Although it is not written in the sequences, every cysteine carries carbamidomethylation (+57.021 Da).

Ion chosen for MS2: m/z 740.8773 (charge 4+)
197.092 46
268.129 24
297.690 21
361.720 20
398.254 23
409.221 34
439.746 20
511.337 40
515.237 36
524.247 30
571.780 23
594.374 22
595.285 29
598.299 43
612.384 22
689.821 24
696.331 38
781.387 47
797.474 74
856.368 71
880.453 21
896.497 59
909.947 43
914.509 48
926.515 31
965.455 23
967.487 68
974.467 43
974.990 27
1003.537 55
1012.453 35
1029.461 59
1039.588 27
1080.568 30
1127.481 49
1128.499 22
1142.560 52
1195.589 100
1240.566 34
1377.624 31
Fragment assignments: b5-H2O²⁺ (297.69), b6-H2O²⁺ (361.72), b3 (398.25), y3 (409.22), b4 (511.34), y4 (524.25), b5-H2O (594.37), y5 (595.29), b5 (612.38), y6 (696.33), y7 (856.37), b8-H2O (896.50), y16²⁺ (909.95), b8 (914.51), y17-H2O²⁺ (965.46), y17²⁺ (974.47), b18²⁺ (1003.54), y9 (1012.45), y10 (1127.48), y11 (1240.57), y12 (1377.62)
Call: RLQLTQSSVETLVQHLDGVCTADFSR
Confidence: 0.99
Alternative assignments: none
Modified residues: only the fixed ones; Elemental formula: C125H206N38O43S; Mass error: -0.7 ppm; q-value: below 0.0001; Protein match: Uncharacterized protein (TGME49_217680, S8EUV4); Position in protein: 1374-1399; Measured neutral mass: 2959.480 Da; Order not shown by the fragments: R1-Q3, Q6-S8, T11-Q14, F24-R26
Looks chimeric with: LRPCDVCGALLSVFDTDKR [z=3] - y6 (781.39), y7 (880.45), y8 (967.49), b9 (1029.46), y9 (1080.57)

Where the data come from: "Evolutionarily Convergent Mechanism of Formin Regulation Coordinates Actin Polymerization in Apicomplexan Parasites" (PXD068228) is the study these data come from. The sample analysed here came from Toxoplasma gondii ME49. Conditions of this sample: strain: ME49; extract: in-gel tryptic digest. The digesting enzyme was trypsin. The data come from Orbitrap Eclipse.